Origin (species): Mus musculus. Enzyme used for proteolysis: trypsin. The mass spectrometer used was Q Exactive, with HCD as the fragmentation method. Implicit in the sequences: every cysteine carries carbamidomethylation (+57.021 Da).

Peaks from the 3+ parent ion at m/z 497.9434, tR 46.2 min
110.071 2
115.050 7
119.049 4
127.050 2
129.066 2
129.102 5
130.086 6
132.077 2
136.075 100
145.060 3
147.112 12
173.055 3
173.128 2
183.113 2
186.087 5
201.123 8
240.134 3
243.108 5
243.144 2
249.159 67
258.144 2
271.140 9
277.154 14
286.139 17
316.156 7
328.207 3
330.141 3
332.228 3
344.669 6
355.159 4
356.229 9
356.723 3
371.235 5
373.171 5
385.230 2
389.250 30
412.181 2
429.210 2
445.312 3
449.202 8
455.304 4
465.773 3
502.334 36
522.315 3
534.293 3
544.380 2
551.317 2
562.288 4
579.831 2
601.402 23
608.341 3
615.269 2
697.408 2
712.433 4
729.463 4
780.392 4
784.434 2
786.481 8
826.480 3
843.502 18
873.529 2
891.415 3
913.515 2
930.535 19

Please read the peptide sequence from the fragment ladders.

The precursor's neutral mass is 1490.808 Da, given m/z 497.9434 and charge 3+.

y ladder from the C-terminus, baseline water + proton = 19.018:
y1 147.112: +128.094 = K
y? 389.250: +242.138 = a gap, perhaps E + L/I, or K + N
y? 502.334: +113.084 = L/I
y? 601.402: +99.068 = V
y? 729.463: +128.061 = Q
y? 786.481: +57.018 = G
y? 843.502: +57.021 = G
y? 930.535: +87.033 = S
Gap from the last y ion to MH+: 561.28 = an open gap

b series, reading in from the N-terminus, initial value a proton (1.007):
b2 277.154: +276.147 = a gap, perhaps L/I + Y
b4 449.202: +172.048 = a gap, perhaps D + G
b5 562.288: +113.086 = L/I
b? 891.415: +329.127 = an open gap

That gives (276.147 Da)(172.048 Da)LSGGQVL(242.138 Da)K; these steps do not settle the rest. Read L as L or I.

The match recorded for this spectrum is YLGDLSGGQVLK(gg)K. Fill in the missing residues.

276.147 = YL (calculated 276.147)
172.048 = GD (calculated 172.048)
242.138 = K(gg) (calculated 242.138)
Total: 1490.809 Da calculated, 1490.808 Da from the precursor.

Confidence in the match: 99%
Explained peaks: 115.050 [internal GG], 127.050 [internal SG-H2O], 129.102 [y1-H2O], 130.086 [y1-NH3], 136.075 [Imm-Y], 145.060 [internal SG], 147.112 [y1], 173.055 [internal GD], 173.128 [internal LS-CO], 183.113 [internal LS-H2O], 186.087 [internal GQ], 201.123 [internal LS], 240.134 [internal LSG-H2O], 243.108 [internal GGQ], 249.159 [a2], 258.144 [internal LSG], 277.154 [b2], 286.139 [internal LGD], 330.141 [internal SGGQ], 356.229 [internal LK(gg)], 356.723 [y5-NH3++], 373.171 [internal GDLS], 385.230 [y6-NH3++], 389.250 [y2], 449.202 [b4], 465.773 [y8++], 502.334 [y3], 522.315 [y9++], 534.293 [a5], 562.288 [b5], 579.831 [y10++], 601.402 [y4], 608.341 [y11++], 712.433 [y5-NH3], 729.463 [y5], 786.481 [y6], 826.480 [y7-NH3], 843.502 [y7], 891.415 [b9], 913.515 [y8-NH3], 930.535 [y8]